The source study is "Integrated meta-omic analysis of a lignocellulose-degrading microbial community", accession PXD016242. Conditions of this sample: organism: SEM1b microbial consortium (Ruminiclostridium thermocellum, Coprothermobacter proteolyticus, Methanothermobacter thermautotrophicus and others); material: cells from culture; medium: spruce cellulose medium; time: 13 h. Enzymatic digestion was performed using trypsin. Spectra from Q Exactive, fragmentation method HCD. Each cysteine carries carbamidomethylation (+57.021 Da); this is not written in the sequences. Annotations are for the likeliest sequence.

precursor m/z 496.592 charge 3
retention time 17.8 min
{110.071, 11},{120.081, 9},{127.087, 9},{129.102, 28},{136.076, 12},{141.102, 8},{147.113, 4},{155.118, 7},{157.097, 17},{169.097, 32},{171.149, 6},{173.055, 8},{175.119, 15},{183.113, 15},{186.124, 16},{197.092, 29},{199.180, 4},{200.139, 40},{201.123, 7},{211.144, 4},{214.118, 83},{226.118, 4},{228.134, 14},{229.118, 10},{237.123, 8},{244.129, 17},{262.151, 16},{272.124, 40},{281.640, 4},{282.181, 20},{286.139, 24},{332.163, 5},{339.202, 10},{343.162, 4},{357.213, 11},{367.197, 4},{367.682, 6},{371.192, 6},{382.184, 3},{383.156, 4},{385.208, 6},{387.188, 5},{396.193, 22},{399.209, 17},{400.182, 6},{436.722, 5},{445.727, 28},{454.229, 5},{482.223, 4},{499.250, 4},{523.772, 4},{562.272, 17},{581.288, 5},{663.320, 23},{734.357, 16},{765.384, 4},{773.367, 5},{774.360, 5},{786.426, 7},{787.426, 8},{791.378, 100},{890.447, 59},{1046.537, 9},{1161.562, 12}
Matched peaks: 175.119 = y1, 262.151 = y2, 399.209 = y3, 562.272 = y4, 281.640 = y4^2+, 663.320 = y5, 332.163 = y5^2+, 734.357 = y6, 367.682 = y6^2+, 791.378 = y7, 396.193 = y7^2+, 890.447 = y8, 445.727 = y8^2+, 1046.537 = y10, 523.772 = y10^2+, 1161.562 = y11, 581.288 = y11^2+, 214.118 = b2, 499.250 = b5, 382.184 = y3-NH3, 773.367 = y7-H2O, 387.188 = y7-H2O^2+, 436.722 = y8-H2O^2+, 197.092 = b2-NH3, 482.223 = b5-NH3, 186.124 = a2, 129.102 = internal GV-CO, 157.097 = internal GV, 173.055 = internal DG, 200.139 = internal NI-CO, 201.123 = internal ID-CO, 228.134 = internal NI, 229.118 = internal ID, 272.124 = internal DGV, 286.139 = internal IDG, 343.162 = internal NID, 371.192 = internal DGVV, 385.208 = internal IDGV, 400.182 = internal NIDG, 110.071 = imm H, 136.076 = imm Y
Plausible peptides:
- VNIDGVVGATYHSR 0.99
Mods: none
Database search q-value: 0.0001
Species: Coprothermobacter proteolyticus